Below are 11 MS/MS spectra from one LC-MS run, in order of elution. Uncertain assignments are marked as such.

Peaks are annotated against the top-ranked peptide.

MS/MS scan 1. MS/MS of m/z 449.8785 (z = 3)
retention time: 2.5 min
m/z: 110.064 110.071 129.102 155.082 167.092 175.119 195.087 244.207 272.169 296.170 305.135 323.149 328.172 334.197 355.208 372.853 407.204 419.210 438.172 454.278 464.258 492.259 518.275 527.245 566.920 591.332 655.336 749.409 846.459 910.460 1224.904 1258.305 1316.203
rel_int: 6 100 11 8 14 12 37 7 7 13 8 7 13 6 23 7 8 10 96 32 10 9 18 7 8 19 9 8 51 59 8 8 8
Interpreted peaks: -
Peptide call: no peptide assigned
Neutral mass: 1346.614 Da

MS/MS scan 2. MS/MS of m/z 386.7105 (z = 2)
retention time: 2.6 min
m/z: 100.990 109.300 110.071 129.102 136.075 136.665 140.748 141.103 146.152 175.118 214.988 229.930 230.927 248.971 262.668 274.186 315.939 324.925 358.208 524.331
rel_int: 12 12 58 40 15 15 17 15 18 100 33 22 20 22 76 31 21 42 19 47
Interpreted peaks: -
Peptide call: unassigned
Neutral mass: 771.406 Da

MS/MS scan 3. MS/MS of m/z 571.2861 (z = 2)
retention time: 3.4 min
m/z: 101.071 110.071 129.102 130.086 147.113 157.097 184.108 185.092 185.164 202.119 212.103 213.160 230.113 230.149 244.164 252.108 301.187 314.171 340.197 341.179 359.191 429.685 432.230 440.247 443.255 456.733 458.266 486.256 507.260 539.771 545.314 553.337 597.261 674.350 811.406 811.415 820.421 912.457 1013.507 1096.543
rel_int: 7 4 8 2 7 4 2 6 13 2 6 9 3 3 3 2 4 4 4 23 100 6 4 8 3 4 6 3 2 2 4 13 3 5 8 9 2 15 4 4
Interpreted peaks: -
Peptide call: unassigned
Neutral mass: 1140.558 Da

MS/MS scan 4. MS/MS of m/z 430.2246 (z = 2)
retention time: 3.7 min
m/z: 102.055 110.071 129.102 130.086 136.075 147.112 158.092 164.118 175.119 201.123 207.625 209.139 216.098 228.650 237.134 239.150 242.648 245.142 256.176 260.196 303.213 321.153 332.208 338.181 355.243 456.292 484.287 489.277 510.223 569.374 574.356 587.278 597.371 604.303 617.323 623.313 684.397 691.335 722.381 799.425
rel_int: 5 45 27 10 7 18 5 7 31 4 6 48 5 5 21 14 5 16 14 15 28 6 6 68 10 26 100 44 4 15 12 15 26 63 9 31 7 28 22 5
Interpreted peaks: -
Peptide call: not identified
Neutral mass: 858.435 Da

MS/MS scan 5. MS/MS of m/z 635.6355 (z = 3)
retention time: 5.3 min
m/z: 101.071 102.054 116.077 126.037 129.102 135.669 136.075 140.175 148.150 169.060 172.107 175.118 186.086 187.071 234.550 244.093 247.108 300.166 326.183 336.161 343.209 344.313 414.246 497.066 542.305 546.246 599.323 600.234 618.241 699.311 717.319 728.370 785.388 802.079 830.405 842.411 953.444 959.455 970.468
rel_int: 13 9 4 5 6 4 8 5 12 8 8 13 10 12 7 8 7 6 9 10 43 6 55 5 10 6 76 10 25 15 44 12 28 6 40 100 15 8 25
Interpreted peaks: -
Peptide call: not identified
Neutral mass: 1903.885 Da

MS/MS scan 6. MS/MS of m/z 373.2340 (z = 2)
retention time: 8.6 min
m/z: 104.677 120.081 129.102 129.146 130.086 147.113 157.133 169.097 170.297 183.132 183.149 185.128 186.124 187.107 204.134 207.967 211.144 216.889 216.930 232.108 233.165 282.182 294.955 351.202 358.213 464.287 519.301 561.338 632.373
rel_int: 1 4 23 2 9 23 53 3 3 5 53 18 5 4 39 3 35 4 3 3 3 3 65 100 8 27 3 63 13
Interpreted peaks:
120.08	F immonium
129.10	y1-H2O
130.09	y1-NH3
147.11	y1
157.13	a2
169.10	int. AP
183.15	int. PI-CO
185.13	b2
186.12	y2-H2O
187.11	y2-NH3
204.13	y2
211.14	int. PI
282.18	b3
351.20	y3
358.21	int. PIF
464.29	y4
561.34	y5
632.37	y6
Peptide call: IAPIFGK
How sure: probable
Not ruled out: n/a
Mods: none | Monoisotopic mass: 744.4534 Da | Precursor mass error: +0.0 ppm | Neutral mass: 744.453 Da

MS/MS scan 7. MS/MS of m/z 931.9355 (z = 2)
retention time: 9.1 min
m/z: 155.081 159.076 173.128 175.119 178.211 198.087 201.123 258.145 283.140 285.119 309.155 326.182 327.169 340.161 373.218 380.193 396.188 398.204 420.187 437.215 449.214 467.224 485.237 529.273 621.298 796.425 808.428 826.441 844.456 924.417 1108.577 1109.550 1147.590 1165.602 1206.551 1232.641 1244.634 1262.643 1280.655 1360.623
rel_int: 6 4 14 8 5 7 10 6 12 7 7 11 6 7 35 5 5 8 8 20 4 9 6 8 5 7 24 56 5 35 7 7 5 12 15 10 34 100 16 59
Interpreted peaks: -
Peptide call: not identified
Neutral mass: 1861.856 Da

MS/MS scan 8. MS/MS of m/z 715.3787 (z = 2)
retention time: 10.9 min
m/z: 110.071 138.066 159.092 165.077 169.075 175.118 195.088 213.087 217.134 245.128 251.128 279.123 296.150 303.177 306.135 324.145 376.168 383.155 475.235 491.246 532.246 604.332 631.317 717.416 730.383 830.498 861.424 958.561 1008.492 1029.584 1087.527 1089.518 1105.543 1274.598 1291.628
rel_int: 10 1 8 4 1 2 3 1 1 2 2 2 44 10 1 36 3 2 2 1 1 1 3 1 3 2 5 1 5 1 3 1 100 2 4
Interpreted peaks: -
Peptide call: unidentified
Neutral mass: 1428.743 Da

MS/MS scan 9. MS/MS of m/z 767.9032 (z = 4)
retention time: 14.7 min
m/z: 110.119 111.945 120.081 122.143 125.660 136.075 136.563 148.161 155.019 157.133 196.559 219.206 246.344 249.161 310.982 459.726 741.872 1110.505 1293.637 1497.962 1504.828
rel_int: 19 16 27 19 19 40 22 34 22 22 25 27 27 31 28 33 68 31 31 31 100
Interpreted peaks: -
Peptide call: no confident match
Neutral mass: 3067.584 Da

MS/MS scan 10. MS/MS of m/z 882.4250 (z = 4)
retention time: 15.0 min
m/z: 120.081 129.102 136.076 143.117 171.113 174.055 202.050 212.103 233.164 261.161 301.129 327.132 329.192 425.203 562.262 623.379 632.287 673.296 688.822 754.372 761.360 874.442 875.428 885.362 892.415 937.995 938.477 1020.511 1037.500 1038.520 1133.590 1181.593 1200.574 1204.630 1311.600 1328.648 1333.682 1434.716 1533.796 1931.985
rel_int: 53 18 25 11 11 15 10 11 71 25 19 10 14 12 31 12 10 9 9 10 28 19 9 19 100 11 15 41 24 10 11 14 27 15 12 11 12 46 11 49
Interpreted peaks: -
Peptide call: unidentified
Neutral mass: 3525.671 Da

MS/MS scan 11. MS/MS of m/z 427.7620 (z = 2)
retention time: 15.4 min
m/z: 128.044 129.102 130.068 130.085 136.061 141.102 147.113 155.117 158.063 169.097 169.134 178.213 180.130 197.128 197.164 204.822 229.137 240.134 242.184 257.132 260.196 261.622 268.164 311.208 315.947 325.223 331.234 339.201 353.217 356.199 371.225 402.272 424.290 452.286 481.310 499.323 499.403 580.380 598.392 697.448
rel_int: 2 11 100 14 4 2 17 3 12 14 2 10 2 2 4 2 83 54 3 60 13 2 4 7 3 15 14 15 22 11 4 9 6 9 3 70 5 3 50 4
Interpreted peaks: -
Peptide call: unidentified
Neutral mass: 853.509 Da

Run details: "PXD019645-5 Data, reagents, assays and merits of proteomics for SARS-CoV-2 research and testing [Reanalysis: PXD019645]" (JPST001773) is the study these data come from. enzyme=trypsin. MS/MS acquired on Orbitrap Fusion Lumos.